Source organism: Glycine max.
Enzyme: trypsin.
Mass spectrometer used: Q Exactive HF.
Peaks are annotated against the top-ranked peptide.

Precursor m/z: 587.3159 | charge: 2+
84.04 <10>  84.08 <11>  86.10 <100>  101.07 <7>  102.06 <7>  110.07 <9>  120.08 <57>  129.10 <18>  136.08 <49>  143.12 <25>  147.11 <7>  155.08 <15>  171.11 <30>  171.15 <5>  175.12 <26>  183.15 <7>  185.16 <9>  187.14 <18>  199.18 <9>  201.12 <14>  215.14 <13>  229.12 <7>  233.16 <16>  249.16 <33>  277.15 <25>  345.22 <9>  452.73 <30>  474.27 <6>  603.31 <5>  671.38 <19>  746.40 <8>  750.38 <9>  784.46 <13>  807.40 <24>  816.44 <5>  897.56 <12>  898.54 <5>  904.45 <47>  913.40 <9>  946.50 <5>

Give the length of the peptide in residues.
Its length is 11 residues.

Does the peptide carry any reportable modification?
None to report.

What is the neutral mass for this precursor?
Result 1172.617 Da; calc: (m/z − 1.00728) × 2.

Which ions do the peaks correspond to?
m/z 84.04: Imm-E-H2O
m/z 86.10: Imm-L/I
m/z 102.06: Imm-E
m/z 120.08: Imm-F
m/z 143.12: a2
m/z 155.08: PG internal
m/z 171.11: b2
m/z 175.12: y1
m/z 345.22: y3
m/z 452.73: y8++
m/z 474.27: y4
m/z 603.31: y5
m/z 750.38: y6
m/z 807.40: y7
m/z 904.45: y8

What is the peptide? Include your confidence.
GLVPGFEEGIR, probability 0.99

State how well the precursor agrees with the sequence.
Theory gives m/z 587.3168; the error is then -1.5 ppm.